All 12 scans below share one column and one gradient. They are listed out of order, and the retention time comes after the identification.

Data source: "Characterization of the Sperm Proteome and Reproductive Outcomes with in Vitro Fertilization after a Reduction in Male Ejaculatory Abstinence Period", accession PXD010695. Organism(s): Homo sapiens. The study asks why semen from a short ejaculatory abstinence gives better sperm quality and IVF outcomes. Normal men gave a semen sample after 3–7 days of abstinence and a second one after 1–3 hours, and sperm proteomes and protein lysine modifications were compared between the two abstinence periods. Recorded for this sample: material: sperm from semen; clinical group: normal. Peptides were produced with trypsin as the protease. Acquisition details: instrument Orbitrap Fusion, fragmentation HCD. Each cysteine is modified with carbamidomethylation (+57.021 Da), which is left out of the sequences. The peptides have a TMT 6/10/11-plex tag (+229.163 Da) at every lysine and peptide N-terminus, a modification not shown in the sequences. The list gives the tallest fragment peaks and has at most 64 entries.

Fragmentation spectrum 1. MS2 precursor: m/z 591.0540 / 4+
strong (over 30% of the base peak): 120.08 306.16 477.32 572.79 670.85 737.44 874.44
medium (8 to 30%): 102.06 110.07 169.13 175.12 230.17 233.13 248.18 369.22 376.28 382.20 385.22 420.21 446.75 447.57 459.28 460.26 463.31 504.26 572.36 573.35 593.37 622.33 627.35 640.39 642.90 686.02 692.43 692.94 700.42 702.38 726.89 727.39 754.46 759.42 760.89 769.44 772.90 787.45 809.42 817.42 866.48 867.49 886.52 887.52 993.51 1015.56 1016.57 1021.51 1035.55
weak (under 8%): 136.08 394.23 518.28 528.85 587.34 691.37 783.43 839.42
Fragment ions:
* 175.12 = y1 +R
* 306.16 = y2 +M
* 446.75 = y6++
* 504.26 = y7++ +D
* 572.79 = y8++ +H
* 382.20 = y8+++
* 622.33 = y9++ +V
* 670.85 = y10++ +P
* 447.57 = y10+++
* 772.90 = y12++ +GF
* 460.26 = b2 +ET
* 573.35 = b3 +L
* 702.38 = b4 +E
* 817.42 = b5 +D
* 874.44 = b6 +G
* 1021.51 = b7 +F
* 686.02 = b15+++
* 993.51 = a7
* 587.34 = int DGKG
* 102.06 = imm(E)
* 110.07 = imm(H)
* 120.08 = imm(F)
* 230.17 = tag ion
Match: ETLEDGFPVHDGKGDMR
Confidence in the match: firm
Recorded at 20.9 min

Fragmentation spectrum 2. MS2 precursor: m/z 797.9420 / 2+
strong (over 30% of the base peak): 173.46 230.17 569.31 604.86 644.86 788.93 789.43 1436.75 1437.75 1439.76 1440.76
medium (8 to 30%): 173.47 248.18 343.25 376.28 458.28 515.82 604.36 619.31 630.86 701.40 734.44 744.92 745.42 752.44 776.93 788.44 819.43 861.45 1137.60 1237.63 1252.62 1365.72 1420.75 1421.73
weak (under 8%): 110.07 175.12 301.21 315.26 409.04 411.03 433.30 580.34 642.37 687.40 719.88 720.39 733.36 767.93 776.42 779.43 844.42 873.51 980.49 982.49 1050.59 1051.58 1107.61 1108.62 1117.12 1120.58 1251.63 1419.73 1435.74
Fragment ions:
* 376.28 = y1 +K
* 433.30 = y2 +G
* 734.44 = y5 +PGF
* 1137.60 = y8 +SCR
* 569.31 = y8++
* 1252.62 = y9 +D
* 343.25 = b1 +L
* 458.28 = b2 +D
* 861.45 = b5 +SCR
* 873.51 = y6-NH3
* 1120.58 = y8-NH3
* 844.42 = b5-NH3
* 315.26 = a1
* 788.93 = p-H2O++
* 789.43 = p-NH3++
* 230.17 = tag ion
Match: LDSCRPGFGK
Confidence in the match: firm
Recorded at 18.7 min

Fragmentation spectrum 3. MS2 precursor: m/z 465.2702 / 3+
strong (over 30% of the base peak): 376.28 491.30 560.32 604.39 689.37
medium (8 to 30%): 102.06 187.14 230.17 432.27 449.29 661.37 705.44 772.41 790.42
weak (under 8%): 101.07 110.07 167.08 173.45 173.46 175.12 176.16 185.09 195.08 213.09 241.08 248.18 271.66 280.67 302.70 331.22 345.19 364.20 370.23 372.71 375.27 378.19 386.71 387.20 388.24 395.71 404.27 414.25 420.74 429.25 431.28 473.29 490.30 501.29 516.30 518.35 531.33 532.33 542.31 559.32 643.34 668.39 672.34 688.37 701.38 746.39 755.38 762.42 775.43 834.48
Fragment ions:
* 376.28 = y1 +K
* 491.30 = y2 +D
* 604.39 = y3 +I
* 302.70 = y3++
* 705.44 = y4 +T
* 834.48 = y5 +E
* 331.22 = b1 +T
* 432.27 = b2 +T
* 560.32 = b3 +Q
* 689.37 = b4 +E
* 790.42 = b5 +T
* 473.29 = y2-H2O
* 414.25 = b2-H2O
* 542.31 = b3-H2O
* 672.34 = b4-NH3
* 772.41 = b5-H2O
* 404.27 = a2
* 532.33 = a3
* 661.37 = a4
* 762.42 = a5
* 101.07 = imm(Q)
* 102.06 = imm(E)
* 230.17 = tag ion
Match: TTQETIDK
Confidence in the match: firm
Recorded at 15.3 min

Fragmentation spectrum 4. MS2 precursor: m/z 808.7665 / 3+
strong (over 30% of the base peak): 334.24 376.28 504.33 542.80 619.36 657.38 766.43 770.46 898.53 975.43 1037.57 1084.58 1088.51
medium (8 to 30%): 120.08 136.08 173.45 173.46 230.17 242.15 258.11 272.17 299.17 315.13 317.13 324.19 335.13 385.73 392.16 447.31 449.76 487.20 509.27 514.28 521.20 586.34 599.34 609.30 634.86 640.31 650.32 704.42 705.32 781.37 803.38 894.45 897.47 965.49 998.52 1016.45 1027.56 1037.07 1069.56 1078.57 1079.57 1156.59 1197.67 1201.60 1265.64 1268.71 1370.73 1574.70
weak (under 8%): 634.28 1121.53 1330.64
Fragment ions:
* 376.28 = y1 +K
* 447.31 = y2 +A
* 504.33 = y3 +G
* 619.36 = y4 +D
* 766.43 = y5 +F
* 897.47 = y6 +M
* 998.52 = y7 +T
* 1069.56 = y8 +A
* 1156.59 = y9 +S
* 586.34 = b3 +VQE
* 657.38 = b4 +A
* 770.46 = b5 +I
* 1027.56 = b7 +QE
* 1084.58 = b8 +G
* 1197.67 = b9 +I
* 1268.71 = b10 +A
* 242.15 = int IQ
* 258.11 = int QE
* 315.13 = int QEG
* 120.08 = imm(F)
* 230.17 = tag ion
Match: VQEAIQEGIASATMFDGAK
Confidence in the match: firm
Recorded at 34.2 min

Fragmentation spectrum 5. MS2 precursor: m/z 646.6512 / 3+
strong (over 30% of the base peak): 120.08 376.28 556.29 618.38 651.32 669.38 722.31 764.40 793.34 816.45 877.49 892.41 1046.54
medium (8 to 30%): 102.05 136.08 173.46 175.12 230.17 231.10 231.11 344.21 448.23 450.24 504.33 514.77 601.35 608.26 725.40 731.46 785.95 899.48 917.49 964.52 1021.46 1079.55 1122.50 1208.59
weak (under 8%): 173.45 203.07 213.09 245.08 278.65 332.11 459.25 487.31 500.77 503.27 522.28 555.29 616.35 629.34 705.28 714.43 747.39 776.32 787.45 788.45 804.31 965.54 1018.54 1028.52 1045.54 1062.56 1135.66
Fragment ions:
* 175.12 = y1 +R
* 448.23 = y3 +CI
* 608.26 = y4 +C
* 722.31 = y5 +N
* 793.34 = y6 +A
* 892.41 = y7 +V
* 1021.46 = y8 +E
* 1122.50 = y9 +T
* 344.21 = b1 +N
* 556.29 = b3 +PD
* 669.38 = b4 +I
* 816.45 = b5 +F
* 917.49 = b6 +T
* 1046.54 = b7 +E
* 705.28 = y5-NH3
* 776.32 = y6-NH3
* 899.48 = b6-H2O
* 1028.52 = b7-H2O
* 788.45 = a5
* 1018.54 = a7
* 213.09 = int PD
* 231.10 = int TE
* 102.05 = imm(E)
* 120.08 = imm(F)
* 230.17 = tag ion
Match: NPDIFTEVANCCIR
Confidence in the match: firm
Probably mixed in: EYELLSDELNQK (3+, m/z 647.02): y1 376.28, y2 504.33, b2 522.28, y3 618.38, b3 651.32, y4 731.46, b4 764.40, b5 877.49, b6 964.52, y7 1062.56, b7 1079.55, b8 1208.59
Recorded at 29.1 min

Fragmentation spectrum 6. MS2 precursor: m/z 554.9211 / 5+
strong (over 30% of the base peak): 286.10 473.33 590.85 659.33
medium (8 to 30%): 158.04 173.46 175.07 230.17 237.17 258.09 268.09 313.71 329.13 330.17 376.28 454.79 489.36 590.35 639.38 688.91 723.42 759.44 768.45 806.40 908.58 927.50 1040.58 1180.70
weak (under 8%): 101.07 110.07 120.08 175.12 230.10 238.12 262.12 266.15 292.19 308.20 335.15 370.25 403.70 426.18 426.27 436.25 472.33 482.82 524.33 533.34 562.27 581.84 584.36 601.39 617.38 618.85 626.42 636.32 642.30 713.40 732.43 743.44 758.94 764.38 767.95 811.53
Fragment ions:
* 376.28 = y1 +K
* 473.33 = y2 +P
* 237.17 = y2++
* 601.39 = y3 +Q
* 811.53 = y5 +PL
* 908.58 = y6 +P
* 454.79 = y6++
* 618.85 = y9++ +PCA
* 426.27 = b3++ +KTY
* 482.82 = b4++ +I
* 533.34 = b5++ +T
* 1180.70 = b6 +D
* 590.85 = b6++
* 639.38 = b7++ +P
* 688.91 = b8++ +V
* 732.43 = b9++ +S
* 767.95 = b10++ +A
* 584.36 = y3-NH3
* 524.33 = b5-H2O++
* 581.84 = b6-H2O++
* 723.42 = b9-H2O++
* 758.94 = b10-H2O++
* 230.10 = int PC-CO
* 258.09 = int PC
* 266.15 = int APP
* 308.20 = int PPL
* 329.13 = int APC
* 330.17 = int ITD
* 426.18 = int PCAP
* 436.25 = int PPLQ
* 636.32 = int PCAPPL
* 101.07 = imm(Q)
* 230.17 = tag ion
* 759.44 = b10-H2O++ iso1
* 768.45 = b10++ iso1
Match: KTYITDPVSAPCAPPLQPK
Confidence in the match: firm
Recorded at 24.1 min

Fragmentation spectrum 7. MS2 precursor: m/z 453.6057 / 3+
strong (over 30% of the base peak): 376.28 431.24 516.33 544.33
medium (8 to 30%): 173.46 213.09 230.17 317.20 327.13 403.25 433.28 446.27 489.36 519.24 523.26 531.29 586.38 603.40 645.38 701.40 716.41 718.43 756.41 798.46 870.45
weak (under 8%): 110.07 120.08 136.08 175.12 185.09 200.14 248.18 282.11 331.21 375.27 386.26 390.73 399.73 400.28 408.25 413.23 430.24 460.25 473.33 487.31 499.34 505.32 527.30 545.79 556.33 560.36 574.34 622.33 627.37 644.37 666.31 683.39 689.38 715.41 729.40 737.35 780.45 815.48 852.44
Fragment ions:
* 376.28 = y1 +K
* 489.36 = y2 +L
* 603.40 = y3 +N
* 718.43 = y4 +D
* 815.48 = y5 +P
* 408.25 = y5++
* 317.20 = b1 +S
* 431.24 = b2 +N
* 544.33 = b3 +L
* 756.41 = b5 +PD
* 870.45 = b6 +N
* 586.38 = y3-NH3
* 701.40 = y4-NH3
* 798.46 = y5-NH3
* 399.73 = y5-NH3++
* 413.23 = b2-H2O
* 527.30 = b3-NH3
* 852.44 = b6-H2O
* 403.25 = a2
* 516.33 = a3
* 185.09 = int PD-CO
* 213.09 = int PD
* 327.13 = int PDN
* 230.17 = tag ion
Match: SNLPDNLK
Confidence in the match: firm
Recorded at 20.3 min

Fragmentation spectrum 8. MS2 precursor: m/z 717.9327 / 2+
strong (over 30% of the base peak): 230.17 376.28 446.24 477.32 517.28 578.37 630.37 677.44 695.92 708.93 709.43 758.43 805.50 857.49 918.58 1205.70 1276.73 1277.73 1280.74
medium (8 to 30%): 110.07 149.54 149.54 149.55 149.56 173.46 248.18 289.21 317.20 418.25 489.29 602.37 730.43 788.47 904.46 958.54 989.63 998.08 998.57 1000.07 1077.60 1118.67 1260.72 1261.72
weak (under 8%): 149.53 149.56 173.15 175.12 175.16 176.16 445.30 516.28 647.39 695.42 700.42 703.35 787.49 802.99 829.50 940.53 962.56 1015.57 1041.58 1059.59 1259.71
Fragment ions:
* 376.28 = y1 +K
* 477.32 = y2 +T
* 578.37 = y3 +T
* 677.44 = y4 +V
* 805.50 = y5 +Q
* 918.58 = y6 +I
* 989.63 = y7 +A
* 1118.67 = y8 +E
* 317.20 = b1 +S
* 446.24 = b2 +E
* 517.28 = b3 +A
* 630.37 = b4 +I
* 758.43 = b5 +Q
* 857.49 = b6 +V
* 958.54 = b7 +T
* 1059.59 = b8 +T
* 787.49 = y5-H2O
* 788.47 = y5-NH3
* 940.53 = b7-H2O
* 1041.58 = b8-H2O
* 289.21 = a1
* 418.25 = a2
* 489.29 = a3
* 602.37 = a4
* 730.43 = a5
* 829.50 = a6
* 708.93 = p-H2O++
* 230.17 = tag ion
Match: SEAIQVTTK
Confidence in the match: firm
Recorded at 18.3 min

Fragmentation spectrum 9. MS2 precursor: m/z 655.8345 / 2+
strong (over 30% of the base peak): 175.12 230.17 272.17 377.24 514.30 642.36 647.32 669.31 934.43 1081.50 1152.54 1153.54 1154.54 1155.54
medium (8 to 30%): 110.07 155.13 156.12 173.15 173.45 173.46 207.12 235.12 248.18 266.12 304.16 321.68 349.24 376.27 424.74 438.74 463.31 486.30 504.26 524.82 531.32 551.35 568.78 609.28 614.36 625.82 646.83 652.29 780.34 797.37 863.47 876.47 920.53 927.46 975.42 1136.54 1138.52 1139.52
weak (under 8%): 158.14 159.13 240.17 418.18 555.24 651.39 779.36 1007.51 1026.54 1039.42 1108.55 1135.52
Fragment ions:
* 175.12 = y1 +R
* 304.16 = y2 +E
* 669.31 = y5 +PHM
* 797.37 = y6 +Q
* 934.43 = y7 +H
* 377.24 = b1 +F
* 514.30 = b2 +H
* 642.36 = b3 +Q
* 876.47 = b5 +PH
* 438.74 = b5++
* 1007.51 = b6 +M
* 504.26 = b6++
* 1136.54 = b7 +E
* 568.78 = b7++
* 418.18 = y3-NH3
* 555.24 = y4-NH3
* 652.29 = y5-NH3
* 779.36 = y6-H2O
* 780.34 = y6-NH3
* 349.24 = a1
* 486.30 = a2
* 614.36 = a3
* 1108.55 = a7
* 646.83 = p-H2O++
* 647.32 = p-NH3++
* 207.12 = int PH-CO
* 235.12 = int PH
* 266.12 = int HQ
* 110.07 = imm(H)
* 230.17 = tag ion
Match: FHQPHMER
Confidence in the match: firm
Recorded at 11.9 min

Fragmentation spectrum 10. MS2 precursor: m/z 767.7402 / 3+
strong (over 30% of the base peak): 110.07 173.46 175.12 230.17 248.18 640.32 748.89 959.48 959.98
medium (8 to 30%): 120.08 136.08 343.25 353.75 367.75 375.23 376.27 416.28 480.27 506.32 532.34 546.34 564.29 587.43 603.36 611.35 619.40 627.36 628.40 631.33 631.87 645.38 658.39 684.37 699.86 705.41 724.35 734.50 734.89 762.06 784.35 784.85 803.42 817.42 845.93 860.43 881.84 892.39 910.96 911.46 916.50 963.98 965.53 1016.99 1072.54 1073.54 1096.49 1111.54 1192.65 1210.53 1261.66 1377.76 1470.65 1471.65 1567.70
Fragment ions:
* 175.12 = y1 +R
* 375.23 = y3 +SL
* 892.39 = y8
* 1096.49 = y10 +GF
* 1210.53 = y11 +N
* 1470.65 = y13 +PY
* 1567.70 = y14 +P
* 784.35 = y14++
* 587.43 = b1 +K
* 734.50 = b2 +F
* 367.75 = b2++
* 416.28 = b3++ +P
* 546.34 = b5++ +PY
* 603.36 = b6++ +N
* 631.87 = b7++ +G
* 705.41 = b8++ +F
* 963.98 = b13++
* 762.06 = p-NH3+++
* 120.08 = imm(F)
* 136.08 = imm(Y)
* 230.17 = tag ion
* 784.85 = y14++ iso1
* 1471.65 = y13 iso1
Match: KFPPYNGFGSEEDSLR
Confidence in the match: good
Recorded at 26.2 min

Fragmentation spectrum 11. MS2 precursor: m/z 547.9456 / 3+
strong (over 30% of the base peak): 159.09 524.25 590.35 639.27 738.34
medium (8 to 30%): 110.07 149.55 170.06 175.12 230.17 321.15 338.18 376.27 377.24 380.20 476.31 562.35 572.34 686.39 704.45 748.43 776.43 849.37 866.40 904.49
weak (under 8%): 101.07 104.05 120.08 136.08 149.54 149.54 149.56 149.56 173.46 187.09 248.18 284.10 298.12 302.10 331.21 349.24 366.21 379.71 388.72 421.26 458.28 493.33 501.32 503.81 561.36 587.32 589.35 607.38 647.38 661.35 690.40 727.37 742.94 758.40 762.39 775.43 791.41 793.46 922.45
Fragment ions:
* 175.12 = y1 +R
* 338.18 = y2 +Y
* 524.25 = y4 +GE
* 639.27 = y5 +D
* 738.34 = y6 +V
* 866.40 = y7 +Q
* 377.24 = b1 +F
* 476.31 = b2 +V
* 590.35 = b3 +N
* 776.43 = b4 +W
* 904.49 = b5 +Q
* 321.15 = y2-NH3
* 849.37 = y7-NH3
* 572.34 = b3-H2O
* 349.24 = a1
* 562.35 = a3
* 748.43 = a4
* 302.10 = int DGE
* 101.07 = imm(Q)
* 120.08 = imm(F)
* 136.08 = imm(Y)
* 159.09 = imm(W)
* 230.17 = tag ion
Match: FVNWQVDGEYR
Confidence in the match: firm
Recorded at 28.2 min

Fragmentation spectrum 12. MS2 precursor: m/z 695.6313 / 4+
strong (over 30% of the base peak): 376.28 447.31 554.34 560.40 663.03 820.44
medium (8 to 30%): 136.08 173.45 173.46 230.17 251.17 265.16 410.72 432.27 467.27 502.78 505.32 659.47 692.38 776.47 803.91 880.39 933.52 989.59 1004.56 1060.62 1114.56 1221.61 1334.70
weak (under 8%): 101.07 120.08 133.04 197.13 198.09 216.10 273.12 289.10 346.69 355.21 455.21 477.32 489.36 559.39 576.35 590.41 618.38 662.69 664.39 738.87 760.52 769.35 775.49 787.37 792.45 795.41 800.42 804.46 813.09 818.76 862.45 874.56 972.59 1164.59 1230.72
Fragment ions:
* 376.28 = y1 +K
* 447.31 = y2 +A
* 560.40 = y3 +I
* 659.47 = y4 +V
* 760.52 = y5 +T
* 874.56 = y6 +N
* 989.59 = y7 +D
* 1060.62 = y8 +A
* 1230.72 = y10 +GL
* 432.27 = b2 +TT
* 692.38 = b4 +PY
* 820.44 = b5 +Q
* 933.52 = b6 +I
* 1004.56 = b7 +A
* 1164.59 = b8 +C
* 1221.61 = b9 +G
* 1334.70 = b10 +I
* 664.39 = a4
* 792.45 = a5
* 198.09 = int SQ-H2O
* 216.10 = int SQ
* 273.12 = int SQG
* 289.10 = int ACG
* 101.07 = imm(Q)
* 133.04 = imm(C(cam))
* 136.08 = imm(Y)
* 230.17 = tag ion
Match: TTPYQIACGISQGLADNTVIAK
Confidence in the match: firm
Recorded at 34.0 min